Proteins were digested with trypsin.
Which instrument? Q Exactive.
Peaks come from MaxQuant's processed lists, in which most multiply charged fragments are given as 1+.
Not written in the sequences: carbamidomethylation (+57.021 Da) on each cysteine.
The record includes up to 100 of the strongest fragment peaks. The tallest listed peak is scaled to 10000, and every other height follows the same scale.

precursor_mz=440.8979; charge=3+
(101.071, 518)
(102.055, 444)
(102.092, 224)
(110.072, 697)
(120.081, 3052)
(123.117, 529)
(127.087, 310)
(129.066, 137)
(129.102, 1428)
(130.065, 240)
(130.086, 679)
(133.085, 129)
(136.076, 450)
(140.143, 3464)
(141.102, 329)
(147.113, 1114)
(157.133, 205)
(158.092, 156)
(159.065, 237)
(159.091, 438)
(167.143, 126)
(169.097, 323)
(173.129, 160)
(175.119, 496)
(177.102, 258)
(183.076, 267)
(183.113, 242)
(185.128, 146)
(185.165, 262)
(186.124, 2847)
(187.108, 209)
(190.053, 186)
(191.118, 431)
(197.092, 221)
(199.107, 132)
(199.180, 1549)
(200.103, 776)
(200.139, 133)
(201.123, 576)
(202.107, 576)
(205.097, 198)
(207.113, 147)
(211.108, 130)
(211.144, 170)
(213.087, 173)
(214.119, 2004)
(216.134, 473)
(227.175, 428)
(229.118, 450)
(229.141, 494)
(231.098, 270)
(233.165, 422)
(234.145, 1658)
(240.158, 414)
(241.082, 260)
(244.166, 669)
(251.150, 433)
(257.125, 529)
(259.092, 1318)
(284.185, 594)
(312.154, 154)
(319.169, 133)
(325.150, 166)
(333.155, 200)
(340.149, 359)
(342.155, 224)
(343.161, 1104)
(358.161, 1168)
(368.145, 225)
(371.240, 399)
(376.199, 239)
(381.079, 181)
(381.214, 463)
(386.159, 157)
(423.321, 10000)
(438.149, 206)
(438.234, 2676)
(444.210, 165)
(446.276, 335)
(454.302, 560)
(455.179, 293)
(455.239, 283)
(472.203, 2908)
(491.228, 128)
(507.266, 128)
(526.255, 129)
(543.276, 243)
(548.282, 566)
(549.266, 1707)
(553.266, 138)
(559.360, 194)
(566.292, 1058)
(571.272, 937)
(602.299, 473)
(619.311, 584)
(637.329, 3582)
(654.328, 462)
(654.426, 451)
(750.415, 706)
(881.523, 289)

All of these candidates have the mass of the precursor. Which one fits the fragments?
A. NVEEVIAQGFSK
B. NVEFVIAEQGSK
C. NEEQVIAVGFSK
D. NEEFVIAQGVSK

A - NVEEVIAQGFSK. The b and y ion matches total 12 for A, 5 for B, 4 for C and 2 for D.

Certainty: near certain, 99%
Interpreted peaks:
101.071 → immonium Q
102.055 → immonium E
120.081 → immonium F
129.102 → y1-H2O+
130.086 → y1-NH3+
147.113 → y1+
157.133 → internal-IA-CO
177.102 → internal-GF-CO
185.128 → internal-IA
186.124 → a2+
197.092 → b2-NH3+
200.103 → internal-AQ
201.123 → internal-VE-CO
205.097 → internal-GF
211.108 → y4-NH3++
214.119 → b2+
216.134 → y2-H2O+
229.118 → internal-VE
231.098 → internal-EE-CO
234.145 → y2+
241.082 → internal-EE-H2O
257.125 → internal-AQG
259.092 → internal-EE
319.169 → y6++
325.150 → b3-H2O+
333.155 → internal-QGF
340.149 → internal-VEE-H2O
343.161 → b3+
358.161 → internal-VEE
381.214 → y3+
438.234 → y4+
444.210 → a4+
455.179 → b4-NH3+
472.203 → b4+
543.276 → a5+
548.282 → y5-H2O+
549.266 → y5-NH3+
553.266 → b5-H2O+
566.292 → y5+
571.272 → b5+
637.329 → y6+
750.415 → y7+